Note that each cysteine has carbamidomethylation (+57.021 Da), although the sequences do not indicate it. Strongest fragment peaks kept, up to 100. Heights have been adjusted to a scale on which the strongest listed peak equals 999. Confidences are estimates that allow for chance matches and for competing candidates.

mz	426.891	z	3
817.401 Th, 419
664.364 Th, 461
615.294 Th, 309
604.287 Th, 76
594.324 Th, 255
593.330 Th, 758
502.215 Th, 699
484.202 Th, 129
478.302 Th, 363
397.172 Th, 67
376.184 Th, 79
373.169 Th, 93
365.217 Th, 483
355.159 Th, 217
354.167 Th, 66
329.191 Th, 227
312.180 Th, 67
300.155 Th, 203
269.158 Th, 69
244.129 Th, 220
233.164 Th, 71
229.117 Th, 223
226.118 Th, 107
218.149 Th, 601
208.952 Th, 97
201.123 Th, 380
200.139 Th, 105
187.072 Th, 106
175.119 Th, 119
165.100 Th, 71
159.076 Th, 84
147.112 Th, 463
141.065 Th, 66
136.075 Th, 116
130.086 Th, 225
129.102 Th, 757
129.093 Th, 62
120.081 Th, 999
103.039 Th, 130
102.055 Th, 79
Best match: DKEEIADLFAK
Chance of being right: 99%
Modified residues: none
Explained intensity: 80%
Ions assigned: 120.081 F immonium; 593.330 y5; 129.102 y1-H2O; 502.215 b4; 218.149 y2; 365.217 y3; 147.112 y1; 664.364 y6; 201.123 y2-NH3; 478.302 y4; 615.294 b5; 130.086 y1-NH3; 229.117 internal DL; 244.129 b2; 355.159 b3-H2O; 300.155 internal IAD; 484.202 b4-H2O; 226.118 b2-H2O; 187.072 internal AD; 200.139 y2-H2O; 373.169 b3; 159.076 internal AD-CO; 376.184 internal DLF; 102.055 E immonium

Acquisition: Digestion of the proteins employed trypsin. Which instrument and fragmentation? Q Exactive HF and HCD.